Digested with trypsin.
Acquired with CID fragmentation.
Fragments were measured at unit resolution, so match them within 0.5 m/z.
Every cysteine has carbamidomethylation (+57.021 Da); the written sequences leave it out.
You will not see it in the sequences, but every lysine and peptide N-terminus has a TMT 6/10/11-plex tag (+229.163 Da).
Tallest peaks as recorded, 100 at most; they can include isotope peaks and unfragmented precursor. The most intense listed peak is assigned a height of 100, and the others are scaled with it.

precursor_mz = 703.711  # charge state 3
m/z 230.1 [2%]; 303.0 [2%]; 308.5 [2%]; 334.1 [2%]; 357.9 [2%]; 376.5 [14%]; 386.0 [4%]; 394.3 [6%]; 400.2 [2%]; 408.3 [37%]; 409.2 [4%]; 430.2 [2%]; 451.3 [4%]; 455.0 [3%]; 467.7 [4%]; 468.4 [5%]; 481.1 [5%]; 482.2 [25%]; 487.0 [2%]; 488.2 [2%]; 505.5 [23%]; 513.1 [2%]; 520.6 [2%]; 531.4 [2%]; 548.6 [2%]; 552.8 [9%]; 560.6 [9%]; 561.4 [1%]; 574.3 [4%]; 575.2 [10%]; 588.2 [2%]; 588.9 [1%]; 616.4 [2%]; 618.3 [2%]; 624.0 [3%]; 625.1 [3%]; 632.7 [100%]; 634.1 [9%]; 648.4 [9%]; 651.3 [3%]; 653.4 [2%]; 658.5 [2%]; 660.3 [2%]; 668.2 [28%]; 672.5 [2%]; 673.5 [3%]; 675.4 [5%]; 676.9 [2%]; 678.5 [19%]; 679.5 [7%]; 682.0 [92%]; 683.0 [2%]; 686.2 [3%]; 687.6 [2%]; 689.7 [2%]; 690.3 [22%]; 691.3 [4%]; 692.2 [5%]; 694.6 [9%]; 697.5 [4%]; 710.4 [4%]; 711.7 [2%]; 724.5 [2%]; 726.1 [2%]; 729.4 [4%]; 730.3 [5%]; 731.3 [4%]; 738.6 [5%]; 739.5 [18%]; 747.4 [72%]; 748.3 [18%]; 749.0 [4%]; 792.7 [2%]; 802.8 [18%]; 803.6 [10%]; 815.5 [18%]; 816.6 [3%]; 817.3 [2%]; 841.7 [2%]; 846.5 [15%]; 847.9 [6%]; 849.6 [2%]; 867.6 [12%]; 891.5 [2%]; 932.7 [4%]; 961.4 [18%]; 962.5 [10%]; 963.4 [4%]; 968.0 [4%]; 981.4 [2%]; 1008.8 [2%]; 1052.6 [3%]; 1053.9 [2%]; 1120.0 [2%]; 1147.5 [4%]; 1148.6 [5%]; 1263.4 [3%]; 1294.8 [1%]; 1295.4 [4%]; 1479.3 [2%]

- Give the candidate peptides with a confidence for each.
  1. TVTFHFWDVGGQEK (confident)

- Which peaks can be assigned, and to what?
  y1 (376.5), b5++ (408.3), b6++ (482.2), y2 (505.5), b3 (531.4), y8++ (574.3), b7++ (575.2), b8++ (632.7), y4-H2O (672.5), b4 (678.5), b4 iso1 (679.5), b9++ (682.0), y4 (690.3), y4 iso1 (691.3), b10++ (710.4), y5-H2O (729.4), y5 (747.4), y5 iso1 (748.3), b12++ (802.8), b5 (815.5), b5 iso1 (816.6), y6 (846.5), b13++ (867.6), y7 (961.4), b7 (1148.6)

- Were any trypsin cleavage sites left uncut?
  Missed sites: 0.

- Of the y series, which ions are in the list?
  y1, y2, y4, y5, y6, y7 and y8.

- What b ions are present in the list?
  b3, b4, b5, b6, b7, b8, b9, b10, b12 and b13.